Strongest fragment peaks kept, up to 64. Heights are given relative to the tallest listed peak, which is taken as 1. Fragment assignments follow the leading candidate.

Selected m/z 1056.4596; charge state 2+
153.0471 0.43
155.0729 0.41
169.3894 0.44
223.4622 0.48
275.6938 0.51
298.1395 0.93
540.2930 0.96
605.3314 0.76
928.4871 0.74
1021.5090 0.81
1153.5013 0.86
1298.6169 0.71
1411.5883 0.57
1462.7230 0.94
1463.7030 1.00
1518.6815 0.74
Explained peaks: 298.14 -> b3-H2O, 1021.51 -> y9, 605.33 -> y5, 1518.68 -> y13, 1298.62 -> y11
Sequence: DTVYDGYYNSQSNPDVFK (toss-up, 60%) / none of these (toss-up, 40%)
Precursor neutral mass: 2110.905 Da

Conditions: Species in the dataset: Spodoptera frugiperda and Trichoplusia ni. Recorded for this sample: strain: High Five; material: cells; extract: tryptic peptides, high pH reversed-phase prefractionated; method: MaxQuant Andromeda peak list, HCD FTMS. Enzyme used for proteolysis: trypsin. The software merged each recognised isotope cluster into one peak at charge 1.